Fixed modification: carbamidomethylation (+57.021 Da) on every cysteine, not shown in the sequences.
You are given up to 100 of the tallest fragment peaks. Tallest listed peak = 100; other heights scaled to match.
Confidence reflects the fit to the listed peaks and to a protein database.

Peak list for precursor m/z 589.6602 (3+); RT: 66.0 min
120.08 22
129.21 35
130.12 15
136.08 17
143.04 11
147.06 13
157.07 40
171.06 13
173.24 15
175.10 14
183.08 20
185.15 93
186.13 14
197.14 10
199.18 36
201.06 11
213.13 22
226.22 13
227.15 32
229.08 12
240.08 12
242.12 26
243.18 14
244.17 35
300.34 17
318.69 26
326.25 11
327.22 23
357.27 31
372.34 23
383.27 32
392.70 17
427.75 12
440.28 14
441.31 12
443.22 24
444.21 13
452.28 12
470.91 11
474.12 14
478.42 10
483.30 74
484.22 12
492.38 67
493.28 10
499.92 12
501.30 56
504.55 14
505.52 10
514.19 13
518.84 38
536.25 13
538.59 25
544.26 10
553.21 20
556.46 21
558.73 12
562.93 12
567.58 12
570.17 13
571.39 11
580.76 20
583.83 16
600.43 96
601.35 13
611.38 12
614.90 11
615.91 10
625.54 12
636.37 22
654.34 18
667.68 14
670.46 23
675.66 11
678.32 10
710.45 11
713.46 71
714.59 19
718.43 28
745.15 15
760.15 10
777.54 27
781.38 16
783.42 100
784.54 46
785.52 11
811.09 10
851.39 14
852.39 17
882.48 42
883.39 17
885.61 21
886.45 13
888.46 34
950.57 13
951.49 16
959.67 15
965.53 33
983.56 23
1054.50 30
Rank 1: (pyro)-QDGRLTEVTALVEKPK
Confidence in the match: confident, 99%
Modifications: cyclisation to pyroglutamate on the N-terminus
Molecular formula: C77H131N21O26
Calculated monoisotopic mass: 1765.9574 Da
Explained intensity: 48%
Neutral mass: 1765.959 Da
Ions assigned: b7 783.42, y5 600.43, b9-18^2 or y4-18 483.30, y6 713.46, b9^2 492.38, y4 501.30, y7 784.54, b8 882.48, b10-18^2 518.84, a2 199.18, y1-18 129.21, y2 244.17, b9-18 965.53, b2 227.15, y6^2 357.27, b10 1054.50, b9 983.56, y3 372.34, b6-18 636.37, y8 885.61, b5 553.21, y6 13C 714.59, b6 654.34, b8 13C 883.39, b4 440.28, y5 13C 601.35, b5-17 536.25, y1 147.06, y2-18 226.22, y8 13C 886.45, y7 13C 785.52, b15^2 811.09

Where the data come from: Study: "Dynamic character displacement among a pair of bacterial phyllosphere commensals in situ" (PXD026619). Organisms in this study: Rhizobium sp. Leaf68 and Sphingomonas sp. Leaf257. Proteins were proteolysed with trypsin. The measurements used Orbitrap Fusion as the mass spectrometer and HCD for fragmentation. Fragments were measured at unit resolution, so match them within 0.5 m/z.